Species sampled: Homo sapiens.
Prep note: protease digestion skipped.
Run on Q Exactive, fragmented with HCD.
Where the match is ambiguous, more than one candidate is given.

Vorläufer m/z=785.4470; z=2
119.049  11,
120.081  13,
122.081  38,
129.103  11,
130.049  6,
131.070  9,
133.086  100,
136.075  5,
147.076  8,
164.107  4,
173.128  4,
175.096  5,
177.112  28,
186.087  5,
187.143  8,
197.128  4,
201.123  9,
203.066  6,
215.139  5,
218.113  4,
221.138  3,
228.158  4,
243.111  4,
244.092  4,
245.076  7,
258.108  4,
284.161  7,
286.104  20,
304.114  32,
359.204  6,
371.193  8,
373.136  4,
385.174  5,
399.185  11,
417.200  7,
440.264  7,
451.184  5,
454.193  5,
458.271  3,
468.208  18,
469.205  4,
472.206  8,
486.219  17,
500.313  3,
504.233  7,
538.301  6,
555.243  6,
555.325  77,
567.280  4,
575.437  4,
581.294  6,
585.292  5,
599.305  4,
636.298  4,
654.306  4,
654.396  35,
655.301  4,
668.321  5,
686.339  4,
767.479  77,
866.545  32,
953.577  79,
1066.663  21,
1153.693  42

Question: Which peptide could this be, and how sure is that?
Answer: SDTISLSVIVPVSRP, firm, 99%

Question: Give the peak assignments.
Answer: {"173.128": "int(IS-CO)", "187.143": "int(TI-CO)", "197.128": "int(VP)", "201.123": "int(IS)", "203.066": "b2", "215.139": "int(TI)", "284.161": "int(PVS)", "286.104": "b3-H2O", "304.114": "b3", "359.204": "y3", "399.185": "b4-H2O", "417.200": "b4", "440.264": "y4-H2O", "458.271": "y4", "486.219": "b5-H2O", "504.233": "b5", "538.301": "y5-NH3", "555.325": "y5", "599.305": "b6-H2O", "654.396": "y6", "686.339": "b7-H2O", "767.479": "y7", "866.545": "y8", "953.577": "y9", "1066.663": "y10", "1153.693": "y11"}

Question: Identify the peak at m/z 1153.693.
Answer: Peak m/z 1153.693 -> y11: the last 11 residues (SLSVIVPVSRP), charge 1+.